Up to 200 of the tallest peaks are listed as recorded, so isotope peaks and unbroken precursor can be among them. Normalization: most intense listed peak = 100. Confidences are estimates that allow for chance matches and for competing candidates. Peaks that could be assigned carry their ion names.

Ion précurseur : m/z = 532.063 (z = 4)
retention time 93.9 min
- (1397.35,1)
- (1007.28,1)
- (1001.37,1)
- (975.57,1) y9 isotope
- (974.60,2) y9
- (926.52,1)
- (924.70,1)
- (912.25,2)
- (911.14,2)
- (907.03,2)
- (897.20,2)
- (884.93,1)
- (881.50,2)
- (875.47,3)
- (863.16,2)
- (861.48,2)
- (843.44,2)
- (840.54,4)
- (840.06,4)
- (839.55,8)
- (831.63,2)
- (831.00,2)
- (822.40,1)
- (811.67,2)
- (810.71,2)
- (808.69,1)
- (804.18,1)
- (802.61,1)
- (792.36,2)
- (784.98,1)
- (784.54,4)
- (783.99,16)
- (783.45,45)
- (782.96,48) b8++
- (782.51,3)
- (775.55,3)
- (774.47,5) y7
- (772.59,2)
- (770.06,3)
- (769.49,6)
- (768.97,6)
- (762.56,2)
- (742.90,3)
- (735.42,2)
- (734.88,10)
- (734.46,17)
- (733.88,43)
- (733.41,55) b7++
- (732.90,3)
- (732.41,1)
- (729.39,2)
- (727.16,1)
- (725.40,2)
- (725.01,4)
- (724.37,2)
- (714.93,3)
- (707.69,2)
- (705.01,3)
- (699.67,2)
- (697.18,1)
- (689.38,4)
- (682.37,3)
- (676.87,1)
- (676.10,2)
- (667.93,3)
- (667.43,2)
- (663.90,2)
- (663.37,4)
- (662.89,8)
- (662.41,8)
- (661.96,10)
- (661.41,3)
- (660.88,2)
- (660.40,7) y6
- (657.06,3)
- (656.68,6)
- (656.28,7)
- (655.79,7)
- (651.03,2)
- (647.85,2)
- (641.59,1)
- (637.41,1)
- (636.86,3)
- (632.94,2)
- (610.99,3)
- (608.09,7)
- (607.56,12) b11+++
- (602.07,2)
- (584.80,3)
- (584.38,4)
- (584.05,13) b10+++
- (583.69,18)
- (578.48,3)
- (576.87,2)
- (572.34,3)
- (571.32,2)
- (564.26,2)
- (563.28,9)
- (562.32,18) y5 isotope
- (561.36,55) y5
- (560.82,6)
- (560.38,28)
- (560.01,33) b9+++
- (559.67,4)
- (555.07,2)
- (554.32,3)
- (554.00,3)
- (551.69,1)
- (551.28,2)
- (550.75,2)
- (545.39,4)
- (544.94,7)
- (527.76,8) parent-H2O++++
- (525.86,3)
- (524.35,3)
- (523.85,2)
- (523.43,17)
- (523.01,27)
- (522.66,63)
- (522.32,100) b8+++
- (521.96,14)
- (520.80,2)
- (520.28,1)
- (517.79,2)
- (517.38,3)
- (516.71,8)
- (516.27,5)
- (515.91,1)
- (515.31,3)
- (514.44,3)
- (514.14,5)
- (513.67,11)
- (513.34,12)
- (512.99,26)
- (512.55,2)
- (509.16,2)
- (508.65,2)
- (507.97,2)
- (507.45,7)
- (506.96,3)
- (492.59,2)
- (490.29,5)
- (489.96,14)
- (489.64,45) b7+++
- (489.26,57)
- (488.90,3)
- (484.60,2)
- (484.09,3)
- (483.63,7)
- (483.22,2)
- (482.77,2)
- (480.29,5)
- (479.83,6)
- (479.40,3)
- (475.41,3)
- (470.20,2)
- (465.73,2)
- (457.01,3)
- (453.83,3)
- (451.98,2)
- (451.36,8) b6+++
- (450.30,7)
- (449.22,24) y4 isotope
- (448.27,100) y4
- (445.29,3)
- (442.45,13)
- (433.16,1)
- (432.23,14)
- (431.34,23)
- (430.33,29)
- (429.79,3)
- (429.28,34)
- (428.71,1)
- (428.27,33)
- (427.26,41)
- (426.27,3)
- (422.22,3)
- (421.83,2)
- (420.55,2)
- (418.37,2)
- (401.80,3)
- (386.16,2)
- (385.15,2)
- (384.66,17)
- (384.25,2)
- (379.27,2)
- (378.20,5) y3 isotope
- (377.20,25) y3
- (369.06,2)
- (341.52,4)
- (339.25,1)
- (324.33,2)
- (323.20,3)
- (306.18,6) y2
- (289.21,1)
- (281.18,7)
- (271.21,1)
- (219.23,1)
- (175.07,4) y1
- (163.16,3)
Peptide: [iTRAQ8plex]-K[iTRAQ8plex]REELSNVLAAMR [very strong]
PTMs: an iTRAQ 8-plex tag on the N-terminus and an iTRAQ 8-plex tag on K1 | Theoretical neutral mass: 2124.2299 Da | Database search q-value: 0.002 | Order taken from the database: K1-E4, L5-S6

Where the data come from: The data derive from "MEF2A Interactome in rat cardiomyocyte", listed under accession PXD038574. Sample species: Rattus norvegicus. Affinity purification of Flag-tagged MEF2A from primary neonatal rat cardiomyocytes was used to define the MEF2A interactome. Proteolysis was carried out with trypsin. Instrument = Orbitrap Fusion; fragmentation = CID. Expect fragment mass errors of up to 0.5 m/z.